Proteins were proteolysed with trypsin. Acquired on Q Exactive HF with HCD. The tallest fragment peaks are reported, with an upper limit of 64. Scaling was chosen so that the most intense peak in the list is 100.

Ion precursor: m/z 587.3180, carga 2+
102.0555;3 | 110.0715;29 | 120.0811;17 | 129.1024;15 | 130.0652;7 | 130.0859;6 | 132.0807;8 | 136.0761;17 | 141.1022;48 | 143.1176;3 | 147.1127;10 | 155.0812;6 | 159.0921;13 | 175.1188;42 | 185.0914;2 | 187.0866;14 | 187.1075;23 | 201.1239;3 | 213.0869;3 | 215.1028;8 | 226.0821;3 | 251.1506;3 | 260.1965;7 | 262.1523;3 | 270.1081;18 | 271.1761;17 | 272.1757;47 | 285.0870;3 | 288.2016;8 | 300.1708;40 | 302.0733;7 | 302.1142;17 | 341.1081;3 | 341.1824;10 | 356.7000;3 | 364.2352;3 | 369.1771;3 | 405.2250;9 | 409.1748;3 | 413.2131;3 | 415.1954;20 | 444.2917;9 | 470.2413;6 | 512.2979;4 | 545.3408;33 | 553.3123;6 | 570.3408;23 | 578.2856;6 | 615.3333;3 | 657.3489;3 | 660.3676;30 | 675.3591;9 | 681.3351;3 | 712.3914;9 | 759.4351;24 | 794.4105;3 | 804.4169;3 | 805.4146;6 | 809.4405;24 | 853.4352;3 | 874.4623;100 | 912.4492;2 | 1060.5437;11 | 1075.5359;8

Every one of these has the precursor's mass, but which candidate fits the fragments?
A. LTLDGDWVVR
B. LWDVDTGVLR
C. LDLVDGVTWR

Final answer: B, LWDVDTGVLR.

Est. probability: 0.99
Peak assignments:
159.09 imm W
175.12 y(1)
187.11 internal-DV-CO
215.10 internal-DV
271.18 y(2)-NH3
272.18 a(2)
288.20 y(2)
300.17 b(2)
302.11 internal-WD
415.20 b(3)
444.29 y(4)
545.34 y(5)
660.37 y(6)
759.44 y(7)
874.46 y(8)
1060.54 y(9)